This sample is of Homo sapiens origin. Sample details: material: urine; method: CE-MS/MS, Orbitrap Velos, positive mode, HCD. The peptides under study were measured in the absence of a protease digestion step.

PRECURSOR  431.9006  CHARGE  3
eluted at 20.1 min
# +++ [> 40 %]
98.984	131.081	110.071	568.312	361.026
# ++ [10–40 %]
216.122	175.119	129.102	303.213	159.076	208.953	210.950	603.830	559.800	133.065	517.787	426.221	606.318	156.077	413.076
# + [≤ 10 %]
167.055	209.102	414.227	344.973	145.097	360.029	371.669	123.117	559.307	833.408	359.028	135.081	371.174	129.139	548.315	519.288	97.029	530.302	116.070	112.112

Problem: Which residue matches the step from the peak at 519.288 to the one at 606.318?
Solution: Here the gap is 87.030, a match for serine (S) with its residue mass of 87.032.

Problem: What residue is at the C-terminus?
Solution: Arginine (R)

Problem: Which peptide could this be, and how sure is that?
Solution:
1. SATGRSKSSEKR, 99%

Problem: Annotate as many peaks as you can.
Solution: [(131.081, "a2"), (568.312, "y10²⁺"), (175.119, "y1"), (303.213, "y2"), (159.076, "b2"), (603.830, "y11²⁺"), (559.800, "y10-NH3²⁺"), (517.787, "y9²⁺"), (426.221, "precursor-NH3³⁺"), (606.318, "y5"), (559.307, "y10-H2O²⁺"), (519.288, "y4")]

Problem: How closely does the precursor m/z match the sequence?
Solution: Theoretical m/z 431.9005; mass error +0.2 ppm.

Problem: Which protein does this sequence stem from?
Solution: Inter-alpha-trypsin inhibitor heavy chain H1 (ITIH1, P19827), residues 30 to 41.

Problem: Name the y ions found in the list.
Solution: y1, y2, y4, y5, y9, y10 and y11.